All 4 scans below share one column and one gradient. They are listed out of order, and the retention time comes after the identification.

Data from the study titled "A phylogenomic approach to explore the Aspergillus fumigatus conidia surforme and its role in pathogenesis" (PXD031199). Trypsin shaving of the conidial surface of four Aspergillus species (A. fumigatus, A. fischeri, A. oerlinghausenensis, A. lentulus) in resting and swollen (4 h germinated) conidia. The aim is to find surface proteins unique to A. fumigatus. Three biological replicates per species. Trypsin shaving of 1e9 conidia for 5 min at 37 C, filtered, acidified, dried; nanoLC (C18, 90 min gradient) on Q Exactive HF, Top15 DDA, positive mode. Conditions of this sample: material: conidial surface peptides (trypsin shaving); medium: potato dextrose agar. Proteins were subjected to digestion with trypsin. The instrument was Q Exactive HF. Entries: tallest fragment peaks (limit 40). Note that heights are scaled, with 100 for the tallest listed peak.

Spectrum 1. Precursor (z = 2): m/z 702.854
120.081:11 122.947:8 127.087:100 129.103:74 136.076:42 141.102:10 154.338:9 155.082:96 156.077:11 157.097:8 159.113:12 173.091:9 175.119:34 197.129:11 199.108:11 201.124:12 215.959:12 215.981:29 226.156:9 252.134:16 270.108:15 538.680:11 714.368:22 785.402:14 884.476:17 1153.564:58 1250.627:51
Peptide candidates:
1. GPPPGDVAPWQQR [confident]
Fragment ions:
  175.12 y(1)
  714.37 y(5)
  785.40 y(6)
  884.48 y(7)
  1153.56 y(10)
  1250.63 y(11)
  155.08 b(2)
  252.13 b(3)
  127.09 a(2)
  270.11 internal PGD
RT: 45.3 min

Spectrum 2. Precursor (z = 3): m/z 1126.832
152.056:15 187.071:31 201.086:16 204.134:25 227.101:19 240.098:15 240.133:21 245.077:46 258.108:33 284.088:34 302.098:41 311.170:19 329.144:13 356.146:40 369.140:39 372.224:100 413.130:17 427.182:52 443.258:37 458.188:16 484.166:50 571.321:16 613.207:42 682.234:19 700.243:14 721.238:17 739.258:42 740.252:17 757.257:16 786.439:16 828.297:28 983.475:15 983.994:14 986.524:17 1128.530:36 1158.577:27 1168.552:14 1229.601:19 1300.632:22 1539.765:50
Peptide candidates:
1. [Gln->pyro-Glu]-QAGEDESGAAEQEQPEEAPAAAAGDEASKQAPAGK [confident]
Fragment ions:
  204.13 y(2)
  372.22 y(4)
  443.26 y(5)
  571.32 y(6)
  786.44 y(8)
  986.52 y(10)
  1158.58 y(12)
  1229.60 y(13)
  1300.63 y(14)
  1539.77 y(17)
  983.48 y(21)^2+
  240.10 b(3)
  369.14 b(4)
  484.17 b(5)
  613.21 b(6)
  700.24 b(7)
  757.26 b(8)
  828.30 b(9)
  682.23 b(7)-H2O
  739.26 b(8)-H2O
  187.07 internal GE
  201.09 internal AE
  227.10 internal PE
  240.13 internal APA
  245.08 internal ED
  258.11 internal EQ
  284.09 internal GED-H2O
  302.10 internal GED
  311.17 internal APAA
  329.14 internal AEQ
  356.15 internal PEE
  427.18 internal PEEA
  458.19 internal AEQE
RT: 35.8 min

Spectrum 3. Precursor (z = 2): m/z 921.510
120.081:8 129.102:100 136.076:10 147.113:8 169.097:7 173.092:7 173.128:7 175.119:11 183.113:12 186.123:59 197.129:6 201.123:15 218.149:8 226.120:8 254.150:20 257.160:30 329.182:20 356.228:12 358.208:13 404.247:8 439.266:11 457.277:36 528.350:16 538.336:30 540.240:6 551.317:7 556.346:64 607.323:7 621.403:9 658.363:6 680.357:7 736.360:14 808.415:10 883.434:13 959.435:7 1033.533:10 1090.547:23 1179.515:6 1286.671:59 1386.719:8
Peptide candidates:
1. VTAGKVPVGPQGAEFSVAK [confident]
Fragment ions:
  147.11 y(1)
  218.15 y(2)
  404.25 y(4)
  551.32 y(5)
  680.36 y(6)
  808.42 y(8)
  1033.53 y(10)
  1090.55 y(11)
  1286.67 y(13)
  201.12 b(2)
  329.18 b(4)
  457.28 b(5)
  556.35 b(6)
  129.10 y(1)-H2O
  183.11 b(2)-H2O
  254.15 b(3)-H2O
  439.27 b(5)-H2O
  538.34 b(6)-H2O
  173.13 a(2)
  528.35 a(6)
  173.09 internal TA
  186.12 internal GK
  197.13 internal VP
  226.12 internal PQ
  257.16 internal AGK
  356.23 internal AGKV
  358.21 internal TAGK
  120.08 imm. F
RT: 45.2 min

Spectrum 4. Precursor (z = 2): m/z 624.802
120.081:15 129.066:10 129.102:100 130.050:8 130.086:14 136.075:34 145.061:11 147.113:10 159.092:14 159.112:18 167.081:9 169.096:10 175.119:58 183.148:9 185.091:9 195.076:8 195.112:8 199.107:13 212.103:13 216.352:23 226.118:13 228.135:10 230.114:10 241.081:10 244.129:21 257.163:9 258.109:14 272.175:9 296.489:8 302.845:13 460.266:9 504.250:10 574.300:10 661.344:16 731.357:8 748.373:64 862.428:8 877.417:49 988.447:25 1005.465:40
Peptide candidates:
1. SGVQESSNWVR [confident]
Fragment ions:
  175.12 y(1)
  460.27 y(3)
  661.34 y(5)
  748.37 y(6)
  877.42 y(7)
  1005.47 y(8)
  145.06 b(2)
  244.13 b(3)
  257.16 y(2)-NH3
  731.36 y(6)-NH3
  988.45 y(8)-NH3
  226.12 b(3)-H2O
  228.14 internal VQ
  230.11 internal QE-CO
  258.11 internal QE
  159.09 imm. W
RT: 37.9 min